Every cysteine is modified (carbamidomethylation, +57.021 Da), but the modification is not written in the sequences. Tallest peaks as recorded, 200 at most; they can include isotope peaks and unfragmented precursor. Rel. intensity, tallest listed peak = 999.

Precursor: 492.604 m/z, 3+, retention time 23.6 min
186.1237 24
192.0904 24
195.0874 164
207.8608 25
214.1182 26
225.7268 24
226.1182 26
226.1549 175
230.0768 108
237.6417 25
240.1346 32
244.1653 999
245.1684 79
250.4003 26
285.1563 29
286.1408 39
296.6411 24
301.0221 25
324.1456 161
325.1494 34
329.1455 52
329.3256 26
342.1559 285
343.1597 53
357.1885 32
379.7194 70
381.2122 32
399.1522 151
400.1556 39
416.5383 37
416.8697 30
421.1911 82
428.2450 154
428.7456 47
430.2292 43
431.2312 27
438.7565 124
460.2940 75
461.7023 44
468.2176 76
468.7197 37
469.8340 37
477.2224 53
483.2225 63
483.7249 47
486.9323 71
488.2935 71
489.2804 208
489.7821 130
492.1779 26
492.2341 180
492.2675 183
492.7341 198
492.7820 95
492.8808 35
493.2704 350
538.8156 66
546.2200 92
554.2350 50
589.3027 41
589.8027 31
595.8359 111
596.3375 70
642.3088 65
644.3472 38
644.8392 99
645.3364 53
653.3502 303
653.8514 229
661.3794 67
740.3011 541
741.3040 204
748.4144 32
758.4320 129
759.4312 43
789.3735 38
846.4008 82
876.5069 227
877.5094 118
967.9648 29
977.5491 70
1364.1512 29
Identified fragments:
- y4, 488.2935
- y7, 876.5069
- y7++, 438.7565
- y8, 977.5491
- y8++, 489.2804
- y9++, 538.8156
- y10++, 595.8359
- y11++, 653.3502
- b3, 286.1408
- y11-H2O++, 644.3472
- y11-NH3++, 644.8392
- parent-NH3+++, 486.9323
- DNV internal, 329.1455
- LDN internal, 343.1597
- y8++ 13C, 489.7821
- y10++ 13C, 596.3375
- y11-NH3++ 13C, 645.3364
- y11++ 13C, 653.8514
- y7 13C, 877.5094
Possible sequences: {"GLDNVTPYKGQRK": "confident"}
Elemental formula: C64H106N20O20 | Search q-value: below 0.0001 | Protein: Protein disulfide-isomerase (CTHT_0067360, G0SGS2) | Position in protein: 102-114 | Taxon: Chaetomium thermophilum | Precursor neutral mass: 1474.790 Da
Probably mixed in: HGFPDADPK [z=2] - b2 195.0874, y2 244.1653, b3 342.1559, y4 430.2292, b5 554.2350, y6 642.3088, b7 740.3011, y7 789.3735, y8 846.4008

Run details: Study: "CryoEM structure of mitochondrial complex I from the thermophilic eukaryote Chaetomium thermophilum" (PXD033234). Origin (species): Thermochaetoides thermophila. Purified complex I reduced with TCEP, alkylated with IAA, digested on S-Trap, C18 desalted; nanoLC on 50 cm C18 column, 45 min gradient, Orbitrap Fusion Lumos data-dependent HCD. Experimental condition: material: purified mitochondrial complex I. The digest was prepared with trypsin. Instrument: Orbitrap Fusion Lumos, HCD.